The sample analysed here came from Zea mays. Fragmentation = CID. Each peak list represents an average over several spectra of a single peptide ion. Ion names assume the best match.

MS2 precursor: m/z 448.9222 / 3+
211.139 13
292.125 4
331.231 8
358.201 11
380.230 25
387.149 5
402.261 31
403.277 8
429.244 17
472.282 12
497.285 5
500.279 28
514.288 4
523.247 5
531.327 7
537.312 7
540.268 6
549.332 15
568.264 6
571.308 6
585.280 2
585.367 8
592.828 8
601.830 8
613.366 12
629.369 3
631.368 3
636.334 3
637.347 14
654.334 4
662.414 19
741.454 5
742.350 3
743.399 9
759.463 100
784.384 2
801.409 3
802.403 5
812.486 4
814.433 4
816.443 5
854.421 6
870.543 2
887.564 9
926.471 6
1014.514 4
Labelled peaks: y3 +ALK 331.231; y4 +A 402.261; y5 +F 549.332; y6 +L 662.414; y7 +P 759.463; y7++ 380.230; y8 +K 887.564; y10++ +DA 537.312; y11++ +E 601.830; y12++ +A 637.347; b4 387.149; b10 1014.514; y8-NH3 870.543; y11-H2O++ 592.828; b6-H2O 568.264; b9-NH3 926.471; internal-PL 211.139; internal-PLF 358.201; internal-PLFA 429.244; internal-PLFAA 500.279; internal-PLFAAL 613.366
Proposed sequence: AAEDAKPLFAALK (prob. 0.99)
Chemical formula: C62H101N15O18
Share of listed intensity explained: 73%
Protein's organism: Zea mays